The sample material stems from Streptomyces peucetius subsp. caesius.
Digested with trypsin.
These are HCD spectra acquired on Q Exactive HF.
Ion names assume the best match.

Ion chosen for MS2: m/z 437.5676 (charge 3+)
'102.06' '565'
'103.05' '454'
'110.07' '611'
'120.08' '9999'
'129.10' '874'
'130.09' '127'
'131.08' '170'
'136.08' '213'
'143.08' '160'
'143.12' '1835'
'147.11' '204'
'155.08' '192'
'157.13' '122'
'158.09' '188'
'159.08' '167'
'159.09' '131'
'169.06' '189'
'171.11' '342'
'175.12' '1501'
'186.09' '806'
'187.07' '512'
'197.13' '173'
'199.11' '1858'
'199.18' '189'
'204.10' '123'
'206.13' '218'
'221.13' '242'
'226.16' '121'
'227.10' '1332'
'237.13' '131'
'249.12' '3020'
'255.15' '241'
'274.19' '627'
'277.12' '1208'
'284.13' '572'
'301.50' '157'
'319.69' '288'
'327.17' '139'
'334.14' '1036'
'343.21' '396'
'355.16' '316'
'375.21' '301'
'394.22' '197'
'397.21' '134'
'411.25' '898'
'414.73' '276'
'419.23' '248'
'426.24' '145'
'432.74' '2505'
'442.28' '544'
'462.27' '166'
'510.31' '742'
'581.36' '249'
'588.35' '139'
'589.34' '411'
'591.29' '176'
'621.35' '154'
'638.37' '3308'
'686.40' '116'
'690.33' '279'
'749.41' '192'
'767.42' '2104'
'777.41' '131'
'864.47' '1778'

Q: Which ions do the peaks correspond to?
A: 175.12: y(1), 274.19: y(2), 411.25: y(3), 206.13: y(3)(2+), 510.31: y(4), 581.36: y(5), 638.37: y(6), 319.69: y(6)(2+), 767.42: y(7), 864.47: y(8), 432.74: y(8)(2+), 277.12: b(2), 334.14: b(3), 158.09: y(1)-NH3, 394.22: y(3)-NH3, 621.35: y(6)-NH3, 749.41: y(7)-H2O, 375.21: y(7)-H2O(2+), 249.12: a(2), 143.12: GL-CO internal, 159.08: EG-CO internal, 169.06: EG-H2O internal, 171.11: GL internal, 187.07: EG internal, 199.11: PE-CO internal, 227.10: PE internal, 237.13: VH internal, 284.13: PEG internal, 355.16: PEGA internal, 397.21: EGLP internal, 591.29: PEGAVH internal, 102.06: imm(E), 110.07: imm(H), 120.08: imm(F)

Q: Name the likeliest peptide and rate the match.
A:
- FEGLPEGAVHVR 0.99

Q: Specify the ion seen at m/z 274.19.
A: The signal at m/z 274.19 corresponds to y(2), namely the last 2 residues (VR), charge 1+.

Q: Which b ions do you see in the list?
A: b2 and b3.

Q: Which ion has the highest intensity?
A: The ion observed at m/z 120.08 is imm(F). It represents the immonium ion of phenylalanine.